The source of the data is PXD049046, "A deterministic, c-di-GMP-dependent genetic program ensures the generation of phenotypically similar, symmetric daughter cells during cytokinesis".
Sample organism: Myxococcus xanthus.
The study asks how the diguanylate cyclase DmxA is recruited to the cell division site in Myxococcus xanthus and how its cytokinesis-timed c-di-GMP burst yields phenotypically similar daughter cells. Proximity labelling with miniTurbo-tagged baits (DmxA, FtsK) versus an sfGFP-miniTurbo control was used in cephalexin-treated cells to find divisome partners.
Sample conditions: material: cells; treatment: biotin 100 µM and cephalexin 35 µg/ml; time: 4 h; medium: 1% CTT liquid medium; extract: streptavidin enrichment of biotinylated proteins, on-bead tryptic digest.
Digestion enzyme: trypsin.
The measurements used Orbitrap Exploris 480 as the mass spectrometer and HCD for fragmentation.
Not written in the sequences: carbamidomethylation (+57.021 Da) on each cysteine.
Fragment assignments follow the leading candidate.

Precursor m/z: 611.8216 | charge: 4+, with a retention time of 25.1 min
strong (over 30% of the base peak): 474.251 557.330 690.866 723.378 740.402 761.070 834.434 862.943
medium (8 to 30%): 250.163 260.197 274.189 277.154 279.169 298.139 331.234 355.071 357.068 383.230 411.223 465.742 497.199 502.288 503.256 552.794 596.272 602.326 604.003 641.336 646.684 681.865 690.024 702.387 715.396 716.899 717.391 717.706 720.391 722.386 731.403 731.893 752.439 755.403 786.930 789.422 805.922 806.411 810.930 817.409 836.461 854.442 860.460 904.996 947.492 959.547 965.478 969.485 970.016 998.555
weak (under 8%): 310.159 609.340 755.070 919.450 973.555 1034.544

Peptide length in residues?
Residues: 21.

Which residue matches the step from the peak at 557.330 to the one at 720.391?
The gap amounts to 163.061; the matching residue is tyrosine (Y) at residue mass 163.063.

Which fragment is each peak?
260.197 = y2+ +IK | 331.234 = y3+ +A | 557.330 = y5+ +PE | 279.169 = y5++ | 720.391 = y6+ +Y | 834.434 = y7+ +N | 965.478 = y8+ +M | 786.930 = y14++ | 836.461 = y15++ +V | 904.996 = y16++ +H | 646.684 = y17+++ +E | 723.378 = y19+++ +TE | 761.070 = y20+++ +L | 277.154 = b2+ +YL | 641.336 = b11++ | 690.866 = b12++ +V | 740.402 = b13++ +V | 805.922 = b14++ +M | 862.943 = b15++ +N | 702.387 = y6-H2O+ | 817.409 = y7-NH3+ | 681.865 = b12-H2O++ | 731.403 = b13-H2O++ | 731.893 = b13-NH3++ | 298.139 = PEA internal | 411.223 = PEAI internal | 497.199 = TEEH internal

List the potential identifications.
YLTEEHVGRPVVVMNYPEAIK
Confidence: very high
Runners-up: n/a